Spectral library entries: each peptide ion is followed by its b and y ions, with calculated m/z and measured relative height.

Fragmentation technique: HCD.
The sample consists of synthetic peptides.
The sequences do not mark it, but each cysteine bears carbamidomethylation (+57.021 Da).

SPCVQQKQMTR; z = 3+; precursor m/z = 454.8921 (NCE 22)
175.119 / 2 [y1]
185.092 / 15 [b2]
268.136 / 3 [y4(2+)]
276.167 / 3 [y2]
332.184 / 6 [y5(2+)]
345.123 / 5 [b3]
396.213 / 3 [y6(2+)]
407.207 / 9 [y3]
444.191 / 5 [b4]
460.243 / 11 [y7(2+)]
509.777 / 28 [y8(2+)]
535.266 / 18 [y4]
572.250 / 5 [b5]
589.792 / 100 [y9(2+)]
638.318 / 26 [y10(2+)]
663.361 / 3 [y5]
700.308 / 3 [b6]
828.403 / 2 [b7]

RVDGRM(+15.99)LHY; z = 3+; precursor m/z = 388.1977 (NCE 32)
182.081 / 45 [y1]
256.177 / 6 [b2]
292.667 / 29 [b5(2+)]
319.140 / 15 [y2]
366.185 / 33 [b6(2+)]
371.204 / 100 [b3]
396.695 / 12 [y6(2+)]
422.727 / 17 [b7(2+)]
428.225 / 6 [b4]
432.224 / 2 [y3]
491.256 / 15 [b8(2+)]

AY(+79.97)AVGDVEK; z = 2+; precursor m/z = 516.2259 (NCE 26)
147.113 / 13 [y1]
276.155 / 11 [y2]
315.074 / 78 [b2]
375.224 / 16 [y3]
386.111 / 63 [b3]
485.180 / 23 [b4]
490.251 / 6 [y4]
542.201 / 2 [b5]
547.272 / 84 [y5]
646.341 / 39 [y6]
657.228 / 9 [b6]
717.378 / 100 [y7]
756.296 / 4 [b7]
885.339 / 3 [b8]
960.407 / 27 [y8]

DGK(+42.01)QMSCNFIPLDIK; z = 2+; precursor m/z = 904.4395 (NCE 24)
147.113 / 12 [y1]
260.197 / 19 [y2]
343.161 / 20 [b3]
375.224 / 4 [y3]
423.260 / 20 [y7(2+)]
471.220 / 8 [b4]
585.361 / 100 [y5]
602.260 / 4 [b5]
698.445 / 9 [y6]
1110.434 / 14 [b9]
1119.587 / 4 [y9]
1206.619 / 23 [y10]
1223.518 / 30 [b10]
1337.659 / 13 [y11]
1465.718 / 8 [y12]